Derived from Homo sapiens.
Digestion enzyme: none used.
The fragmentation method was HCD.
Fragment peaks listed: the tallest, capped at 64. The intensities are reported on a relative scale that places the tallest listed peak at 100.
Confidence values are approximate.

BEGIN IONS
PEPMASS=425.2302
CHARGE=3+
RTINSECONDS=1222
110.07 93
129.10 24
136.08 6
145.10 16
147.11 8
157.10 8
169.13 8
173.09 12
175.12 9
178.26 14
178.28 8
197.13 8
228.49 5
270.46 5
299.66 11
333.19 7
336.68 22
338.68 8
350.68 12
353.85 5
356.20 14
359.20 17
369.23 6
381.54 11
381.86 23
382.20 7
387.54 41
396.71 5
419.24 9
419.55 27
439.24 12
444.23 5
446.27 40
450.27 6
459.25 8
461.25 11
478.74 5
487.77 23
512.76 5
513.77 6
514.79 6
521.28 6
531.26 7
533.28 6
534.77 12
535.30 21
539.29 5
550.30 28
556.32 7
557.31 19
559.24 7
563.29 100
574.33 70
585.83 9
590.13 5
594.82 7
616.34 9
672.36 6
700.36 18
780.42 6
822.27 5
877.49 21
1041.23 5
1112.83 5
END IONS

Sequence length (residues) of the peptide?
11 residues long.

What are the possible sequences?
RVYSGHQGRTI
Match probability: 99%

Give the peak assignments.
110.07: H immonium | 136.08: Y immonium | 350.68: b6++ | 356.20: y6++ | 419.24: b3 | 419.55: precursor-NH3+++ | 446.27: y4 | 512.76: b9-NH3++ | 521.28: b9++ | 535.30: a5 | 556.32: y5-H2O | 557.31: y5-NH3 | 563.29: b5 | 574.33: y5 | 672.36: a6 | 700.36: b6

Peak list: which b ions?
b3, b5, b6 and b9.

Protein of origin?
Nucleolar RNA helicase 2 (DDX21, Q9NR30), residues 432 to 442.